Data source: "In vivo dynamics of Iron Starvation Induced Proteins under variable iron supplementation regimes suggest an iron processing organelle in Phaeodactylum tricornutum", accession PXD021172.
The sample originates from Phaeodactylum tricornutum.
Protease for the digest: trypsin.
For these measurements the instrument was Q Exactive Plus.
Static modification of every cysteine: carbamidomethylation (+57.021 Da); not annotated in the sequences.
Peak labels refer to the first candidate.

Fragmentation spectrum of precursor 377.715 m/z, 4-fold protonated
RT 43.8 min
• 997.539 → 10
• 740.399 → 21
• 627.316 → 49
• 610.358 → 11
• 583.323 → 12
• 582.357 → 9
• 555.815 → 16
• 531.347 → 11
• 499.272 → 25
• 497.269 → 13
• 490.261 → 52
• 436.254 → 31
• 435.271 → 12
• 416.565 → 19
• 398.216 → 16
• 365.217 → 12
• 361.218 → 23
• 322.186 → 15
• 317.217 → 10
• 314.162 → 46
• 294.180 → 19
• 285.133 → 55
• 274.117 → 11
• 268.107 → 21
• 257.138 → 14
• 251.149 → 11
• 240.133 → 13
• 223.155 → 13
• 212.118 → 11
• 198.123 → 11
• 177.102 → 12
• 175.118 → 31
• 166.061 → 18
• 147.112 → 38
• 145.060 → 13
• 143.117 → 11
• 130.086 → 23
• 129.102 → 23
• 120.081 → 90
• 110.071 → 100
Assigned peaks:
110.071  Imm-H
120.081  Imm-F
145.060  internal-GS
175.118  y1
223.155  internal-HI-CO
251.149  internal-HI
257.138  internal-FH-CO
285.133  internal-FH
314.162  y5^2
361.218  y3
398.216  b3
416.565  y11^3
490.261  y4
499.272  y9^2
555.815  y10^2
627.316  y5
740.399  y6
997.539  y9
Assignment: LFHIGSLLHESVR
Chance of being right: 0.99
Modified residues: none | Theoretical neutral mass: 1506.8307 Da | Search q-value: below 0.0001